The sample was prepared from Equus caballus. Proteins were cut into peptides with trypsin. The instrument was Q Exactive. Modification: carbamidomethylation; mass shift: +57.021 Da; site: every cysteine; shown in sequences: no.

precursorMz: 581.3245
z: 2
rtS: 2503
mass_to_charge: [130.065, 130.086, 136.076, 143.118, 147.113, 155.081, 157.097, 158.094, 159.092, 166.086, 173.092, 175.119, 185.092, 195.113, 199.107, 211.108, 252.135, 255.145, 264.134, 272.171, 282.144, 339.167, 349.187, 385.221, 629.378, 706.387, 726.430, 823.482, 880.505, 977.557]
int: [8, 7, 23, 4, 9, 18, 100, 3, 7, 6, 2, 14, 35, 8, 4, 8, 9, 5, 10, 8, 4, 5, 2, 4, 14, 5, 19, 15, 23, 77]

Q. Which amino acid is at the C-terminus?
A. It is arginine (R).

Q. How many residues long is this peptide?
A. The peptide is 11 residues long.

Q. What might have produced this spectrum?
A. SPPGPPPLFPR
Reliability: 99%

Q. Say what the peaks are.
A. 155.08 = int PG; 157.10 = a(2); 158.09 = y(1)-NH3; 175.12 = y(1); 185.09 = b(2); 195.11 = int PP; 252.14 = int PPG; 255.15 = y(2)-NH3; 264.13 = b(3)-H2O; 272.17 = y(2); 282.14 = b(3); 339.17 = b(4); 349.19 = int PPGP; 629.38 = y(5); 726.43 = y(6); 823.48 = y(7); 880.51 = y(8); 977.56 = y(9)

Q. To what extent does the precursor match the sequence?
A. The theoretical m/z is 581.3244, which gives an error of +0.2 ppm.

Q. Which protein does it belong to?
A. Fetuin B (FETUB, F6RRV1), residues 29 to 39.